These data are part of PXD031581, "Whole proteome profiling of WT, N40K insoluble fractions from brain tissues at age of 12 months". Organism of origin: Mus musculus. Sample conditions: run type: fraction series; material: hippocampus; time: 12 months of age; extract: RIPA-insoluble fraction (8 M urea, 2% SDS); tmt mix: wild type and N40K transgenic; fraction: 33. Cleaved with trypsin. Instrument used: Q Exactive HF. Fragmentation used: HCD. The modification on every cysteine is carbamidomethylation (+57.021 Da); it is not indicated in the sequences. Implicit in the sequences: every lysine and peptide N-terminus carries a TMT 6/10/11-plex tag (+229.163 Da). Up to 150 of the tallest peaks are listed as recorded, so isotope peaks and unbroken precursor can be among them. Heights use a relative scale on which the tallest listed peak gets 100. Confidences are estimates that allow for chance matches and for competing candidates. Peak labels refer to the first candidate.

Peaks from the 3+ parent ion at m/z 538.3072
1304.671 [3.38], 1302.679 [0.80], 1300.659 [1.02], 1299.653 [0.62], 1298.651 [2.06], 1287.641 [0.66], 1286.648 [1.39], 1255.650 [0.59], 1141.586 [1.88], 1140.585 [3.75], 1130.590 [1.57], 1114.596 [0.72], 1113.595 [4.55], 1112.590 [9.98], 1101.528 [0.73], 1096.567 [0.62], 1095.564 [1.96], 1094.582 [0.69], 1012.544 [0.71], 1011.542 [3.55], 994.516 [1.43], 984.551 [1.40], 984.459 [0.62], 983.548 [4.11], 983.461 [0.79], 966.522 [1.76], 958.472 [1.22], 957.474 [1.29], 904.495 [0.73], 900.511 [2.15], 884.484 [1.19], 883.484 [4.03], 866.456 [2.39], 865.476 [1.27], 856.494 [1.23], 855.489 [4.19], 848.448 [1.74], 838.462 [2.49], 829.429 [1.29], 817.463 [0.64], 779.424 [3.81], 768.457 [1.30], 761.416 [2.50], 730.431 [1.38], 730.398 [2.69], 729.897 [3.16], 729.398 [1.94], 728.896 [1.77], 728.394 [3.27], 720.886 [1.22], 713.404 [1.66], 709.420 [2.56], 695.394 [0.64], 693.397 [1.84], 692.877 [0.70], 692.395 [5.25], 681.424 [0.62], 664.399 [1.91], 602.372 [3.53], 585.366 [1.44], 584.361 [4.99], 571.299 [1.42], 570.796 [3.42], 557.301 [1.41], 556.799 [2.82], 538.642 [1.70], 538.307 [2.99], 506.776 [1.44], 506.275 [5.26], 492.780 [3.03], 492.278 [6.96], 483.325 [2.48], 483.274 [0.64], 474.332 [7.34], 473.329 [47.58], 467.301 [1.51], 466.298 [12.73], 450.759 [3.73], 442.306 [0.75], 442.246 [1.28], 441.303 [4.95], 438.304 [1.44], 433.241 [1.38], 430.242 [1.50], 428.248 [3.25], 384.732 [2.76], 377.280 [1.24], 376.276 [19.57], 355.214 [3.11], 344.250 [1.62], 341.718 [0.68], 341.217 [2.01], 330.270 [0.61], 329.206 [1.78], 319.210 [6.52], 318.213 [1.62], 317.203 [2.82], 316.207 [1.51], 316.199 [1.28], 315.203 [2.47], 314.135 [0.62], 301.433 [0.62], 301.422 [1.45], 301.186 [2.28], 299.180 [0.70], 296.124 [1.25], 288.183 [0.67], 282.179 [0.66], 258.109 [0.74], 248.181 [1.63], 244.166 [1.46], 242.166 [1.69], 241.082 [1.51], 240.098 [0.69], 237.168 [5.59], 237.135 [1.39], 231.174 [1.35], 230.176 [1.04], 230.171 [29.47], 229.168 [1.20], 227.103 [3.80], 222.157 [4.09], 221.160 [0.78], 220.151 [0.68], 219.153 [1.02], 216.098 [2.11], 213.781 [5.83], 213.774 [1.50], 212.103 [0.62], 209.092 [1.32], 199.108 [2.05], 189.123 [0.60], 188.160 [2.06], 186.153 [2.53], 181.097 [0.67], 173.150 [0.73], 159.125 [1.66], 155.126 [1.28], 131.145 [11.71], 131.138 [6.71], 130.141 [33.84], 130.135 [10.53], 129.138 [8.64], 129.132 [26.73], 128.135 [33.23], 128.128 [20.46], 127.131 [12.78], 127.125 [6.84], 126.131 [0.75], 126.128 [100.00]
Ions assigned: 376.276 y1+, 473.329 y2+, 237.168 y2++, 602.372 y3+, 730.431 y4+, 817.463 y5+, 904.495 y6+, 1130.590 y8+, 483.325 b2+, 242.166 b2++, 709.420 b4+, 355.214 b4++, 883.484 b6+, 442.246 b6++, 1011.542 b7+, 506.275 b7++, 1140.585 b8+, 570.796 b8++, 584.361 y3-H2O+, 713.404 y4-NH3+, 556.799 y8-H2O++, 466.298 b2-NH3+, 282.179 b3-NH3++, 692.395 b4-NH3+, 779.424 b5-NH3+, 865.476 b6-H2O+, 866.456 b6-NH3+, 433.241 b6-H2O++, 994.516 b7-NH3+, 681.424 a4+, 855.489 a6+, 983.548 a7+, 1112.590 a8+, 538.307 precursor+++, 199.108 internal-PE-CO, 209.092 internal-PE-H2O, 216.098 internal-SQ, 227.103 internal-PE, 240.098 internal-QE-H2O, 258.109 internal-QE, 296.124 internal-PES-H2O, 314.135 internal-PES, 230.171 cleaved tag, 126.128 reporter ion, 126.131 reporter ion, 127.125 reporter ion, 127.131 reporter ion, 128.128 reporter ion, 128.135 reporter ion, 129.132 reporter ion, 129.138 reporter ion, 130.135 reporter ion, 130.141 reporter ion, 131.138 reporter ion, 131.145 reporter ion, 231.174 cleaved tag isotope, 377.280 y1+ isotope, 467.301 b2-NH3+ isotope, 474.332 y2+ isotope, 506.776 b7++ isotope, 538.642 precursor+++ isotope, 557.301 y8-H2O++ isotope, 571.299 b8++ isotope, 585.366 y3-H2O+ isotope, 693.397 b4-NH3+ isotope, 856.494 a6+ isotope, 884.484 b6+ isotope, 984.551 a7+ isotope, 1012.544 b7+ isotope, 1113.595 a8+ isotope, 1114.596 a8+ 2nd isotope, 1141.586 b8+ isotope
ID: PRPESSQEPK - 99%
Elemental formula: C64[13C]8H119N17[15N]2O22
Precursor error: +0.7 ppm
From protein: Protein bassoon (Bsn, O88737)
Taxon: Mus musculus